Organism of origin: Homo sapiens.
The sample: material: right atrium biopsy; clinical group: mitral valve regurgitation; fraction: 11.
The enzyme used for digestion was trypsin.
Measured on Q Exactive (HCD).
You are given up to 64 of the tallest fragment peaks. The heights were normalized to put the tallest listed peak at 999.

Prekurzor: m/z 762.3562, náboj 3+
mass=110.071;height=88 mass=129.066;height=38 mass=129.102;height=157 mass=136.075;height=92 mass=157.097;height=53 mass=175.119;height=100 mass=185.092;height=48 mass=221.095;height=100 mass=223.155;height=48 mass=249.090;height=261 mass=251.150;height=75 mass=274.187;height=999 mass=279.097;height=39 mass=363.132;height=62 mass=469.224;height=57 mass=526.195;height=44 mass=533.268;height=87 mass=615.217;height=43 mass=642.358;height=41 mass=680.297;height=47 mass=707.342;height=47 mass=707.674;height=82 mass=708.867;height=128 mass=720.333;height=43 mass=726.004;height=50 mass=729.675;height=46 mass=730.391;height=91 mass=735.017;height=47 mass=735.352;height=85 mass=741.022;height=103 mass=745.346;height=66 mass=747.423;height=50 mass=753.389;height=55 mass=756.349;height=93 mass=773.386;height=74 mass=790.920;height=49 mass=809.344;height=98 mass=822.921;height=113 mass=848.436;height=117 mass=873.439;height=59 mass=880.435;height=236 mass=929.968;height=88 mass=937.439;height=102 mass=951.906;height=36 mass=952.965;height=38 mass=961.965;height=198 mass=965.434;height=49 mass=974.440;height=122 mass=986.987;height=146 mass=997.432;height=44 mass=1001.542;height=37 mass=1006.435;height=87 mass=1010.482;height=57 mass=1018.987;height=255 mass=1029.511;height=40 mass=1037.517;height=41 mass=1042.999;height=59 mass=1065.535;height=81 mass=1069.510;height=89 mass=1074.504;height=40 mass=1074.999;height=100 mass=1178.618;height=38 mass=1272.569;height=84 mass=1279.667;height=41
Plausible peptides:
#1 M[Oxidation]TNYDVEHTIKKEM[Oxidation]SGDVR: confident
Mods: oxidation on M1 and oxidation on M14
Share of listed intensity explained: 74%
Cleavages seen: 16 of 18
Source protein: Annexin A6 (ANXA6, P08133)
Location: 569-587
Measured neutral mass: 2284.047 Da
Residues whose order the peaks leave open: S15-D17
Peak assignments: 110.07 is immonium H, 136.08 is immonium Y, 175.12 is y1, 185.09 is b2-CH4SO, 221.10 is a2, 249.09 is b2, 274.19 is y2, 279.10 is int(YD), 363.13 is b3, 469.22 is y8++, 526.20 is b4, 533.27 is y5, 680.30 is y6, 708.87 is y12++, 741.02 is parent-CH4SO+++, 745.35 is y7-CH4SO, 756.35 is parent-H2O+++, 773.39 is y13++, 790.92 is y14-CH4SO++, 809.34 is y7, 822.92 is y14++, 848.44 is y15-CH4SO++, 873.44 is y8-CH4SO, 880.44 is y15++, 929.97 is y16-CH4SO++, 937.44 is y8, 952.97 is y16-H2O++, 961.97 is y16++, 986.99 is y17-CH4SO++, 997.43 is b17-H2O++, 1001.54 is y9-CH4SO, 1006.44 is b17++, 1010.48 is y17-NH3++, 1018.99 is y17++, 1037.52 is y18-CH4SO++, 1065.54 is y9, 1069.51 is y18++, 1178.62 is y10, 1279.67 is y11